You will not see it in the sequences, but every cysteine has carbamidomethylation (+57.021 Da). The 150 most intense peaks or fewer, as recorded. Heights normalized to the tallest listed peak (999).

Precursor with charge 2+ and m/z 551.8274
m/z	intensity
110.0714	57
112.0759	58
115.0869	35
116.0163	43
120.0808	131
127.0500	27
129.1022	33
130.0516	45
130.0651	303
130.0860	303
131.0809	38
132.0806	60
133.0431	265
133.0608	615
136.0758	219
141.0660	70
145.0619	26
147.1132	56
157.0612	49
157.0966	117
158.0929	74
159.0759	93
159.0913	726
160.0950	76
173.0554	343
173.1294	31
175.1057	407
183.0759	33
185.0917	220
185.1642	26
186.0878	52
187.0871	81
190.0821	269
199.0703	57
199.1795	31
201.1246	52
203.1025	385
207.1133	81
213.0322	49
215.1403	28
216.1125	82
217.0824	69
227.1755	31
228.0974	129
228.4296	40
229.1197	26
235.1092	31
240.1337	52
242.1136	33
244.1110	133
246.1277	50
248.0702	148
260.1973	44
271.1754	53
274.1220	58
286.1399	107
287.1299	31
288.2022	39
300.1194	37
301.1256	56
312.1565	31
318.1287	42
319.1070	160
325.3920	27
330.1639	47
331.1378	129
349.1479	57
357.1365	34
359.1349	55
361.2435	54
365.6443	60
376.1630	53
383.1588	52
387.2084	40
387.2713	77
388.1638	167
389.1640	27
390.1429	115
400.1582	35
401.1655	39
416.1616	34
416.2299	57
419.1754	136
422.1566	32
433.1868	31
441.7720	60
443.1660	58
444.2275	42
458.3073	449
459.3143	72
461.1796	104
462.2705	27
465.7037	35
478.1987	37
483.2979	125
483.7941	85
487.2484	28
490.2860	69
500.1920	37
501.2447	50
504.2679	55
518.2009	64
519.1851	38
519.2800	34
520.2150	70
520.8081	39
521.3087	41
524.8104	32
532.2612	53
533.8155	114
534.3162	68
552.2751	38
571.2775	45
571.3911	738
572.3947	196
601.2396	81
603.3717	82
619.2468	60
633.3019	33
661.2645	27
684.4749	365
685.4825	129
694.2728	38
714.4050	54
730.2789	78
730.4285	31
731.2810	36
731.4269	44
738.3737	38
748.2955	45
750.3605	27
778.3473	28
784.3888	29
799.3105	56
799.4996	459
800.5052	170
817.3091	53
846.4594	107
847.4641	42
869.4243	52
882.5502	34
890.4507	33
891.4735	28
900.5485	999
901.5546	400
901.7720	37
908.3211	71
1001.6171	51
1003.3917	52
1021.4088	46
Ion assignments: 158.0929 is y1-NH3; 175.1057 is a2; 185.0917 is b2-H2O; 203.1025 is b2; 271.1754 is y2-NH3; 286.1399 is b3-H2O; 288.2022 is y2; 300.1194 is internal TTD-H2O; 312.1565 is internal TDI-H2O; 318.1287 is internal TTD; 330.1639 is internal TDI; 387.2713 is y3; 401.1655 is b4-H2O; 419.1754 is b4; 441.7720 is y8-H2O^2+; 458.3073 is y4; 459.3143 is y4 isotope; 504.2679 is a5; 532.2612 is b5; 571.3911 is y5; 572.3947 is y5 isotope; 684.4749 is y6; 685.4825 is y6 isotope; 799.4996 is y7; 800.5052 is y7 isotope; 900.5485 is y8; 901.5546 is y8 isotope
Leading candidate: TTTDIIAVLR
P(correct): 0.99
Chemical formula: C48H87N13O16
Calculated mass: 1101.6394 Da
Precursor error: +0.8 ppm
Share of listed intensity explained: 38%
Bond coverage: 7 of 9
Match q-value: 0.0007
Neutral mass: 1101.640 Da

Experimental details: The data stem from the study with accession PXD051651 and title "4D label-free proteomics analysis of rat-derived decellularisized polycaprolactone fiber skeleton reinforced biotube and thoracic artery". Species sampled: Rattus norvegicus. Decellularized scaffolds trypsin-digested; peptides separated on EASY-nLC 1000 nano-UHPLC, NSI ionization, analysed label-free (4D) on Orbitrap Exploris 480. Sample details: material: decellularized polycaprolactone fiber reinforced biotube. Proteins were digested with trypsin. Precursor fragmentation: HCD.